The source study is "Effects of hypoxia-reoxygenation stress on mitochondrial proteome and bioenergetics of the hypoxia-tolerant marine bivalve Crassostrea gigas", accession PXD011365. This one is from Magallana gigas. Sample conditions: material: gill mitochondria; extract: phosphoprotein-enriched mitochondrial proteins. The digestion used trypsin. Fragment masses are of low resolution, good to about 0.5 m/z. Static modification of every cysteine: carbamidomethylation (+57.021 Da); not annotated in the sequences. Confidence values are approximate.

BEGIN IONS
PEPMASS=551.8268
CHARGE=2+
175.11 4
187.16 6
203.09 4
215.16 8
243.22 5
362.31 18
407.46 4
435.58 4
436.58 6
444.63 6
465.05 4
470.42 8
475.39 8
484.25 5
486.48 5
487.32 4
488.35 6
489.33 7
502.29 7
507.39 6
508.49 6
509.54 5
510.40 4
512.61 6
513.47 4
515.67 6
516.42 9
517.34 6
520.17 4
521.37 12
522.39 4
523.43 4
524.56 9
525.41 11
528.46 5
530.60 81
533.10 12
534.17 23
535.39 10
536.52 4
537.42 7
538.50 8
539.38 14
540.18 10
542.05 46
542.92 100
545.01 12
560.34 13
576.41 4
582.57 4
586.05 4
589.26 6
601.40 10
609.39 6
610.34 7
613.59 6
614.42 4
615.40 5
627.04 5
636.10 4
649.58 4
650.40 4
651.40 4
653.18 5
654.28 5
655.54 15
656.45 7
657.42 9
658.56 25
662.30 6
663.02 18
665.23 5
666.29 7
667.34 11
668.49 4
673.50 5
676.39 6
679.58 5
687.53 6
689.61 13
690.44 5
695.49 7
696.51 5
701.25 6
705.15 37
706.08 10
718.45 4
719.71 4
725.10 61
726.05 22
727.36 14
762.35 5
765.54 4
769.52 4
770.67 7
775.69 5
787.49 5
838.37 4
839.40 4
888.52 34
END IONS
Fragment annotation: 542.92 (precursor-H2O++) | 888.52 (y9) | 560.34 (y6) | 525.41 (b5-H2O) | 215.16 (b2) | 489.33 (y5) | 187.16 (a2) | 787.49 (y8) | 673.50 (y7)
Match: TLTNLATGALK, probability 95%
Formula: C48H87N13O16 | Theoretical neutral mass: 1101.6394 Da | Precursor mass error: -0.3 ppm | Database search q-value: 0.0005 | Precursor neutral mass: 1101.639 Da